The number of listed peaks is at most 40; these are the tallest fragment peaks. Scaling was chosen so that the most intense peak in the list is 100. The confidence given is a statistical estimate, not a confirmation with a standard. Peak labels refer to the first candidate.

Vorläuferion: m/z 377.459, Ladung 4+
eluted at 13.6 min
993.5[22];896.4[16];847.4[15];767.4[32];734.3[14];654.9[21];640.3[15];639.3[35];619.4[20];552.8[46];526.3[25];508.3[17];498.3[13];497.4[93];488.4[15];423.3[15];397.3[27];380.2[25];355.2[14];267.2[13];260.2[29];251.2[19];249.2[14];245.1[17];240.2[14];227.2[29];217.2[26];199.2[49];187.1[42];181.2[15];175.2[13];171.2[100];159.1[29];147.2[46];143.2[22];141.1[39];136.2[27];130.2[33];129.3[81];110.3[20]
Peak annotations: 147.2 -> y_1, 171.2 -> a_2, 181.2 -> b_2-H2O, 199.2 -> b_2 or y_3^2+, 260.2 -> y_2, 380.2 -> y_3-NH3, 397.3 -> y_3, 488.4 -> y_8-H2O^2+, 497.4 -> y_8^2+, 508.3 -> y_4-H2O, 526.3 -> y_4, 552.8 -> y_9-H2O^2+, 619.4 -> y_10^2+, 639.3 -> y_5, 640.3 -> y_5 M+1, 654.9 -> y_11^2+, 767.4 -> y_6, 896.4 -> y_7, 993.5 -> y_8
ID: VVADEPEKIEHLK, secure
Modified residues: none; Chemical formula: C67H111N17O22; Calculated monoisotopic mass: 1505.8090 Da; Explained intensity: 56%; Backbone bonds with an ion: 10 of 12; Observed mass: 1505.807 Da

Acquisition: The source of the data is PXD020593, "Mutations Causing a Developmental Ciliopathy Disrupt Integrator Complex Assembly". Organisms in this study: Drosophila melanogaster and Homo sapiens. Enzyme: trypsin. The instrument in this experiment was Orbitrap Fusion. Fragment tolerance: 0.5 m/z.